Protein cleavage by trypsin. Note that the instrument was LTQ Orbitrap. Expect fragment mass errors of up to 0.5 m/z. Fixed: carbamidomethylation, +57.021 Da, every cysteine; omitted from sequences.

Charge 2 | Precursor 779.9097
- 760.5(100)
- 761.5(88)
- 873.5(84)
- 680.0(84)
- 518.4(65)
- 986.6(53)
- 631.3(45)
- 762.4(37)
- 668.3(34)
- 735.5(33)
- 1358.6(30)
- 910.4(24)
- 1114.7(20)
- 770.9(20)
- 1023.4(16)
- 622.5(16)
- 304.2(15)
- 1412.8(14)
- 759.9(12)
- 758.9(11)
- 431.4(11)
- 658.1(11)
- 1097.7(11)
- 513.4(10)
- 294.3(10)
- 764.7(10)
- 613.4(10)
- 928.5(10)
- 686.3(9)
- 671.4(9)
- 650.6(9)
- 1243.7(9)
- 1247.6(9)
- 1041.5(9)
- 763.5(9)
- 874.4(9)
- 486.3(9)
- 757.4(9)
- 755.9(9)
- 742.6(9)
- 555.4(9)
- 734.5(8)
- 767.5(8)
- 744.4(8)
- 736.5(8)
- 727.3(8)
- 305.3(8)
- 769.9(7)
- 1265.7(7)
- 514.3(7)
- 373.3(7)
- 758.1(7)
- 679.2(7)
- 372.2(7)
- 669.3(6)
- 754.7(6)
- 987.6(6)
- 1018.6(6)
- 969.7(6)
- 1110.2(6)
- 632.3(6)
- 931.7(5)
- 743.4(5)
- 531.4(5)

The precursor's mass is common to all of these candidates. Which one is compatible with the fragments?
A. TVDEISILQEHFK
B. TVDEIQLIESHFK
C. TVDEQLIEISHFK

C.

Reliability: high
Interpreted peaks: y2 at 294.3 | y3 at 431.4 | y4 at 518.4 | b5-H2O at 555.4 | y5-H2O or y10-H2O++ at 613.4 | y10++ at 622.5 | y5 at 631.3 | y5 M+1 at 632.3 | b6-H2O at 668.3 | y11++ at 680.0 | b6 at 686.3 | y6-H2O at 742.6 | y6 at 760.5 | p-H2O++ at 770.9 | y7 at 873.5 | y7 M+1 at 874.4 | b8-H2O at 910.4 | b8 at 928.5 | y8-NH3 at 969.7 | y8 at 986.6 | y8 M+1 at 987.6 | b9 at 1041.5 | y9-NH3 at 1097.7 | y9 at 1114.7 | y10 at 1243.7 | b11-H2O at 1247.6 | b11 at 1265.7 | y11 at 1358.6 | b12 at 1412.8